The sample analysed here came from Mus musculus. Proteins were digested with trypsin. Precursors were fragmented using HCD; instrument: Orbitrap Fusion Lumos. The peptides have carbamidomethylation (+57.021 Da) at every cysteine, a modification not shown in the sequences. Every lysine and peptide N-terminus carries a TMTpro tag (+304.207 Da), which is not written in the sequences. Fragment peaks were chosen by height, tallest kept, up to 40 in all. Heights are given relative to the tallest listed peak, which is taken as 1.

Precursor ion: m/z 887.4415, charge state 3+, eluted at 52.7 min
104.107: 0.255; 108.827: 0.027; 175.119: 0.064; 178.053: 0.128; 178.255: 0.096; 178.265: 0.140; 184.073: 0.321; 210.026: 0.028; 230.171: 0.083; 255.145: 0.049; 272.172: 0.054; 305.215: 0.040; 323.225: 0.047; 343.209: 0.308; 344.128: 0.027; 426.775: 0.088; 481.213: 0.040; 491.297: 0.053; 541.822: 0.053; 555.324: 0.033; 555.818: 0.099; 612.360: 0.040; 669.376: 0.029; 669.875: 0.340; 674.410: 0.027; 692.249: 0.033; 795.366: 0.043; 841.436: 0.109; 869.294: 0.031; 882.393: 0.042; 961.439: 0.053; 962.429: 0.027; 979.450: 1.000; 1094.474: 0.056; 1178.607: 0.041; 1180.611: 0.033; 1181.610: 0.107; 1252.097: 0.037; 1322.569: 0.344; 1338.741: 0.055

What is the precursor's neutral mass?
By the relation M = (m/z − 1.00728) × 3, M is 2659.303 Da.

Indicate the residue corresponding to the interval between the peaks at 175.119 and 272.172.
Gap: 97.053 | Match: proline (P) | Residue mass: 97.053

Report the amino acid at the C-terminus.
Residue: arginine (R).

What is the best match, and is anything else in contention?
* KDEELDPMDPSSYSDAPR (99%)

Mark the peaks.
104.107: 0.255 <?>; 108.827: 0.027 <?>; 175.119: 0.064 <y1>; 178.053: 0.128 <?>; 178.255: 0.096 <?>; 178.265: 0.140 <?>; 184.073: 0.321 <?>; 210.026: 0.028 <?>; 230.171: 0.083 <?>; 255.145: 0.049 <y2-NH3>; 272.172: 0.054 <y2>; 305.215: 0.040 <whole tag>; 323.225: 0.047 <?>; 343.209: 0.308 <y3>; 344.128: 0.027 <internal DPM>; 426.775: 0.088 <b2 2+>; 481.213: 0.040 <?>; 491.297: 0.053 <b3 2+>; 541.822: 0.053 <?>; 555.324: 0.033 <?>; 555.818: 0.099 <b4 2+>; 612.360: 0.040 <b5 2+>; 669.376: 0.029 <?>; 669.875: 0.340 <b6 2+>; 674.410: 0.027 <?>; 692.249: 0.033 <?>; 795.366: 0.043 <y7>; 841.436: 0.109 <b9 2+>; 869.294: 0.031 <?>; 882.393: 0.042 <y8>; 961.439: 0.053 <y9-H2O>; 962.429: 0.027 <y9-NH3>; 979.450: 1.000 <y9>; 1094.474: 0.056 <y10>; 1178.607: 0.041 <?>; 1180.611: 0.033 <?>; 1181.610: 0.107 <?>; 1252.097: 0.037 <?>; 1322.569: 0.344 <y12>; 1338.741: 0.055 <b6>